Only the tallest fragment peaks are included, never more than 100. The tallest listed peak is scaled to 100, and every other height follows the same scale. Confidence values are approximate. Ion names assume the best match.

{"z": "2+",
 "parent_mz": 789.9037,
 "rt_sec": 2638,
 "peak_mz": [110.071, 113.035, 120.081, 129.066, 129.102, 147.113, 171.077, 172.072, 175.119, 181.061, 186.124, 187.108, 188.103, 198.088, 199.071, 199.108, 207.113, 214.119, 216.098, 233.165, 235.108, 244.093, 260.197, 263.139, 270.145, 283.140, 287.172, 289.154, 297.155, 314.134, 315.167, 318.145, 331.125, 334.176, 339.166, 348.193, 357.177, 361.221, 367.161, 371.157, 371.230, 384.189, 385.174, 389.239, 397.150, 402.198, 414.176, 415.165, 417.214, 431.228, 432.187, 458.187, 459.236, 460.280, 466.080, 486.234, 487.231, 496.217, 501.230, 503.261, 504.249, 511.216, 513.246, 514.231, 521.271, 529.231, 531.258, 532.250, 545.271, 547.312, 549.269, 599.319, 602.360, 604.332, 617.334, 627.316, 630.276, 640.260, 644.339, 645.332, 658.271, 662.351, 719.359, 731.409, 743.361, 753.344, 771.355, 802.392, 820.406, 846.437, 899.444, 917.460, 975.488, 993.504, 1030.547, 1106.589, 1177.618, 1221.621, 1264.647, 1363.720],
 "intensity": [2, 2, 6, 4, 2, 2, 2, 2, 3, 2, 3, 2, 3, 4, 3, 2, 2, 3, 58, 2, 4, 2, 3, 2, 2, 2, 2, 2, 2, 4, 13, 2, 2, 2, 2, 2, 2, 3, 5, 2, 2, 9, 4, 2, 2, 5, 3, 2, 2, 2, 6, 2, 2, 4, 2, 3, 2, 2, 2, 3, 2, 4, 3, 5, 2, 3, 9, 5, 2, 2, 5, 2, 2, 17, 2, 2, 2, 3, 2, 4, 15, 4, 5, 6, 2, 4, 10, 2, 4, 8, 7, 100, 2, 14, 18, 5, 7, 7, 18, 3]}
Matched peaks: 147.113 = y(1) +K, 260.197 = y(2) +L, 389.239 = y(3) +E, 460.280 = y(4) +A, 547.312 = y(5) +S, 604.332 = y(6) +G, 719.359 = y(7) +D, 820.406 = y(8) +T, 917.460 = y(9) +P, 459.236 = y(9)^2, 1030.547 = y(10) +I, 1177.618 = y(11) +F, 1264.647 = y(12) +S, 1363.720 = y(13) +V, 216.098 = b(2) +TN, 315.167 = b(3) +V, 402.198 = b(4) +S, 549.269 = b(5) +F, 662.351 = b(6) +I, 975.488 = b(9) +PTD, 129.102 = y(1)-18, 371.230 = y(3)-18, 802.392 = y(8)-18, 899.444 = y(9)-18, 198.088 = b(2)-18, 199.071 = b(2)-17, 297.155 = b(3)-18, 384.189 = b(4)-18, 385.174 = b(4)-17, 531.258 = b(5)-18, 532.250 = b(5)-17, 644.339 = b(6)-18, 645.332 = b(6)-17, 188.103 = a(2), 287.172 = a(3), 521.271 = a(5), 186.124 = internal NV-28, 187.108 = internal VS, 199.108 = internal PT, 207.113 = internal SF-28, 214.119 = internal NV, 235.108 = internal SF, 314.134 = internal PTD, 331.125 = internal DGSA, 334.176 = internal VSF, 348.193 = internal SFI, 371.157 = internal PTDG, 458.187 = internal PTDGS, 529.231 = internal PTDGSA, 120.081 = Imm-F
Best hit: TNVSFIPTDGSAELK
Probability correct: 99%
Could also be: none
PTMs: none | Chemical formula: C69H111N17O25 | Theoretical neutral mass: 1577.7937 Da | Error: -0.5 ppm | Matched intensity: 68% | Bond coverage: 13 of 14 | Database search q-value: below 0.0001 | Source protein: Arginine biosynthesis bifunctional protein ArgJ, mitochondrial (FUG_LOCUS356057, A0A4E9DVG6) | Organism: Gibberella zeae

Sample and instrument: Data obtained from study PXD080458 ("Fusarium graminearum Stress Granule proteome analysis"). The sample material stems from Fusarium graminearum. Recorded for this sample: extract: stress granule-enriched fraction. Digestion: trypsin. MS used: Q Exactive.